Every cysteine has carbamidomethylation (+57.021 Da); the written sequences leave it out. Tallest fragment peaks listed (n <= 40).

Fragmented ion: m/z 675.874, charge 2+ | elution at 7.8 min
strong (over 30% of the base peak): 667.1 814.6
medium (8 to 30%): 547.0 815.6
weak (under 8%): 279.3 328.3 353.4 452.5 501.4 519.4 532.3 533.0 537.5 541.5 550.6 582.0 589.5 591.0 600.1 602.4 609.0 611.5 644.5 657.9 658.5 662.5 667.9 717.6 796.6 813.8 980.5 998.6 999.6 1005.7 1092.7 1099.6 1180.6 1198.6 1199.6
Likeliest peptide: EESGK[Label:13C(6)]PGAHVTVK[Label:13C(6)]
Confidence: near certain, 99%
PTMs: a heavy SILAC label on K5 and a heavy SILAC label on K13; Elemental formula: C45[13C]12H95N17O20; Intensity explained: 77%; Cleavages seen: 5 of 12; Source protein: Heterogeneous nuclear ribonucleoproteins A2/B1 (HNRNPA2B1, P22626); Position in protein: 100-112; Organism: Homo sapiens; Measured neutral mass: 1349.733 Da; Stretches of unproven order: S3-K5, P6-V10, T11-V12
Identified fragments:
- y3+, 353.4
- y8+, 814.6
- y11++, 547.0
- y12++, 611.5
- b5+, 537.5
- b10+, 998.6
- b12+, 1198.6
- b12++, 600.1
- b5-H2O+, 519.4
- b10-H2O+, 980.5
- precursor-H2O++, 667.1
- y8+ M+1, 815.6
- b10+ M+1, 999.6
- b12+ M+1, 1199.6

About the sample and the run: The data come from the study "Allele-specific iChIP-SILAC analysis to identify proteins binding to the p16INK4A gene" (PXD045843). The sample was prepared from Homo sapiens. Experimental condition: strain: HCT116; material: cells; treatment: anti-FLAG immunoprecipitation (iChIP of p16INK4A locus). The proteins had been digested by trypsin. The fragmentation method was CID, and the measurements were made on LTQ Orbitrap Velos. Fragment masses are of low resolution, good to about 0.5 m/z.